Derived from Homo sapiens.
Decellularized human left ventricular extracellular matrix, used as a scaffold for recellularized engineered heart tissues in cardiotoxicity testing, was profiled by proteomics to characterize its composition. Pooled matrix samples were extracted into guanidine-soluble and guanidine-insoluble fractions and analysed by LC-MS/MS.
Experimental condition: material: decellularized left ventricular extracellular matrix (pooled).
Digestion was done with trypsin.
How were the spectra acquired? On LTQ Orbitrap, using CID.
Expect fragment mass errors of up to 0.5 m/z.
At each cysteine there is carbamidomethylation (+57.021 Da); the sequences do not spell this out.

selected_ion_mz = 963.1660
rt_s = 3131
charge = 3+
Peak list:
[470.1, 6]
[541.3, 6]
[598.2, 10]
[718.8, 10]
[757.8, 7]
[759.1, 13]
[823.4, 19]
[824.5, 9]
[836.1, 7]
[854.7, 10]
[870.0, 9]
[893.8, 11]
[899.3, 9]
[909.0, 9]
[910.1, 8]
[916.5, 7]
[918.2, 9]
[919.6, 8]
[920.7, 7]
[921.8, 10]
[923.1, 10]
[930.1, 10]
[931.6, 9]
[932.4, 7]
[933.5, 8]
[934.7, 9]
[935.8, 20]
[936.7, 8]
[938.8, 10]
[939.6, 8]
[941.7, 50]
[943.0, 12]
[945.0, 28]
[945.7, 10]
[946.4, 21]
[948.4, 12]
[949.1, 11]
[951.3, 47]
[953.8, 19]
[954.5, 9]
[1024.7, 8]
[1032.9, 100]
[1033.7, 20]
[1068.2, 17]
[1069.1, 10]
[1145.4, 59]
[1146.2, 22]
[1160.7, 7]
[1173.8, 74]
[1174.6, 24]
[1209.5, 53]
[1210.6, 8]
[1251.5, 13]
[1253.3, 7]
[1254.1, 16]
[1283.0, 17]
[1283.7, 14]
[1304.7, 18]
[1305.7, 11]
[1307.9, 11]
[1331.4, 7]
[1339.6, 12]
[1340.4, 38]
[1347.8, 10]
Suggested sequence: AHNM[+15.9949]AGPGAPVTTTEPVTVQEILQRPR at M+1 (very likely)
Modified residues: oxidation on M4; Elemental formula: C123H204N38O40S; Cleavages seen: 8 of 26; Protein's organism: Homo sapiens; Residues whose order the peaks leave open: A1-H2, P7-G8, P10-V11, T12-R27
Fragment matches: 934.7 y16++, 1032.9 y18++, 1068.2 y19++, 1145.4 y21++, 1173.8 y22++, 1209.5 y23++, 1283.0 y24++, 1339.6 y25++, 470.1 b4, 541.3 b5, 598.2 b6, 823.4 b9, 1304.7 b14-H2O, 1347.8 b26-H2O++, 1305.7 b14-H2O isotope